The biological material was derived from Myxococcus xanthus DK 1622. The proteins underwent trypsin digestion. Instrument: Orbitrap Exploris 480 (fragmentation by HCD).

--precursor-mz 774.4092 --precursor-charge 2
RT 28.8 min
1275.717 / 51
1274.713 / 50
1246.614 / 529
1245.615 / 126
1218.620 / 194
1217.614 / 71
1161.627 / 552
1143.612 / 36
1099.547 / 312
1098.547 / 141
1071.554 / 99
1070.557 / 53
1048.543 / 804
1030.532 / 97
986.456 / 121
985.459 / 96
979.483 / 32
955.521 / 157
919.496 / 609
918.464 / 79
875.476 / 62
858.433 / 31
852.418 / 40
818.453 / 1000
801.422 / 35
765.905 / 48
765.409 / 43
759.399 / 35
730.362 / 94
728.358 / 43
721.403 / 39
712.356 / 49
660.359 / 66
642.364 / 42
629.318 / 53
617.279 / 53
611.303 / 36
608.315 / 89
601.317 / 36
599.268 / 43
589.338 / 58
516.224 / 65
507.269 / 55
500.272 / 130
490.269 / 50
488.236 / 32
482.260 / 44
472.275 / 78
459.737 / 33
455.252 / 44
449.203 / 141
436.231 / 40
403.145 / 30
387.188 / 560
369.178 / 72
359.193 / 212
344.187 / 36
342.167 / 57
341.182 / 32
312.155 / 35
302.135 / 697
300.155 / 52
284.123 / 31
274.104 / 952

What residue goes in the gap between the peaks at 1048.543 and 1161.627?
Observed 113.084, residue mass 113.084, matched to leucine or isoleucine (L/I).

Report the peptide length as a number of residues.
The peptide is 14 residues long.

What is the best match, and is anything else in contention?
1) SGEIIETPITANFR [0.99]

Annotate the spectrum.
- 436.23: y3
- 507.27: y4
- 608.32: y5
- 721.40: y6
- 818.45: y7
- 919.50: y8
- 1048.54: y9
- 1161.63: y10
- 1274.71: y11
- 274.10: b3
- 387.19: b4
- 500.27: b5
- 629.32: b6
- 730.36: b7
- 801.42: y7-NH3
- 1030.53: y9-H2O
- 1143.61: y10-H2O
- 369.18: b4-H2O
- 482.26: b5-H2O
- 611.30: b6-H2O
- 712.36: b7-H2O
- 359.19: a4
- 472.28: a5
- 601.32: a6
- 765.41: precursor-H2O++
- 300.16: int(GEI)
- 765.91: precursor-H2O++ 13C
- 1275.72: y11 13C

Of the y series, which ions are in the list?
y3, y4, y5, y6, y7, y8, y9, y10 and y11.